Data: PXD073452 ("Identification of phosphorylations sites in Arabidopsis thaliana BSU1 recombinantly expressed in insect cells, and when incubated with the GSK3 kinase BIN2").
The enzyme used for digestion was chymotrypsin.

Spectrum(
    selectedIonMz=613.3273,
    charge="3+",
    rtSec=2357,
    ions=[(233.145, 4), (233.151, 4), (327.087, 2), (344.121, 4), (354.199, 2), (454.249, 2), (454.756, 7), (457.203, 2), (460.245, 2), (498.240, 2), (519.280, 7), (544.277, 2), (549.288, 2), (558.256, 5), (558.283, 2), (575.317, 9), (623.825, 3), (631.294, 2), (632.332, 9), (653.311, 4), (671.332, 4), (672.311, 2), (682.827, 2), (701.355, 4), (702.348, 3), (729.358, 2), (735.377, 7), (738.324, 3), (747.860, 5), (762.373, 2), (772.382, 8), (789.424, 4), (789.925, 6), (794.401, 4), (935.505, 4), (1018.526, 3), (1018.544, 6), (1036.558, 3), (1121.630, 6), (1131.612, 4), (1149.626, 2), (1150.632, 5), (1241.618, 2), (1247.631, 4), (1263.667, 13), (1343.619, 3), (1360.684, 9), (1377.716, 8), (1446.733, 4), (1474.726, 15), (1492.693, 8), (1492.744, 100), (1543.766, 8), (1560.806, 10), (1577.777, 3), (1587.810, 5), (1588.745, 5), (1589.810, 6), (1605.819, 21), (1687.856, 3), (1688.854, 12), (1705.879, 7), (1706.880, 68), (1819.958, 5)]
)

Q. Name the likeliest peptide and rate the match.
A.
* KNSKYNSLTINNDITL	secure

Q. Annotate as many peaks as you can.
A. {"y2": 233.151, "internal NND": 344.121, "internal INND": 457.203, "y5-NH3": 558.283, "b10 2+": 575.317, "b11-NH3 2+": 623.825, "b11 2+": 632.332, "y6-H2O": 671.332, "y6-NH3": 672.311, "b6": 735.377, "y14-H2O 2+": 789.424, "y14-H2O 2+ 13C": 789.925, "b14-H2O 2+": 794.401, "b8": 935.505, "b9-H2O": 1018.526, "b9": 1036.558, "a10": 1121.630, "b10-H2O": 1131.612, "b10": 1149.626, "b11": 1263.667, "b12-NH3": 1360.684, "b12": 1377.716, "b13-H2O": 1474.726, "b13": 1492.744, "b14-H2O": 1587.810, "b14": 1605.819, "b15-H2O": 1688.854, "b15": 1706.880}